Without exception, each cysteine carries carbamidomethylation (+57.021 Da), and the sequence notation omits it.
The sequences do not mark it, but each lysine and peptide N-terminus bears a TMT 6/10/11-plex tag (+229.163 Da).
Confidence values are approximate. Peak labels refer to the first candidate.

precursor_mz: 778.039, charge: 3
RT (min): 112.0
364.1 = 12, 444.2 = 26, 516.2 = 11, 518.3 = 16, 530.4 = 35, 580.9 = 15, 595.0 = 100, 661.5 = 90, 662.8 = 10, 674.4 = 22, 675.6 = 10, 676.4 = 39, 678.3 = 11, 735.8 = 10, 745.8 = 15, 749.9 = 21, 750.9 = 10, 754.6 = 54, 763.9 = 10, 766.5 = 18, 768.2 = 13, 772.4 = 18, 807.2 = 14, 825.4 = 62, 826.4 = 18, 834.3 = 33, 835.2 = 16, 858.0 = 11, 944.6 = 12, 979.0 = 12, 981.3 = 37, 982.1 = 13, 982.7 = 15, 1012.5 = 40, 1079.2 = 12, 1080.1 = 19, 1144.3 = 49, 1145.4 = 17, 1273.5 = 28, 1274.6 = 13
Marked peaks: 444.2 [b2] | 518.3 [y5] | 530.4 [b7 2+] | 595.0 [b8 2+] | 674.4 [y7] | 676.4 [b9 2+] | 678.3 [b4] | 749.9 [b10 2+] | 754.6 [y13 2+] | 825.4 [b5] | 826.4 [b5 isotope] | 834.3 [y8] | 835.2 [y8 isotope] | 981.3 [y9] | 1144.3 [y10] | 1145.4 [y10 isotope] | 1273.5 [y11] | 1274.6 [y11 isotope]
Proposed peptide: VDFSFPHEYFCGVSNAAR 0.99
PTMs: only the fixed ones
Calculated monoisotopic mass: 2331.0945 Da
Intensity explained: 60%
Measured neutral mass: 2331.095 Da
Residues whose order the peaks leave open: V1-D2, F3-S4, P6-H7, G12-V13, S14-R18

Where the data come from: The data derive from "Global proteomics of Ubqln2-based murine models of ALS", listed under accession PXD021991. Organisms in this study: Homo sapiens and Mus musculus. The digestion used trypsin. Fragmentation type: CID. Fragment masses are of low resolution, good to about 0.5 m/z.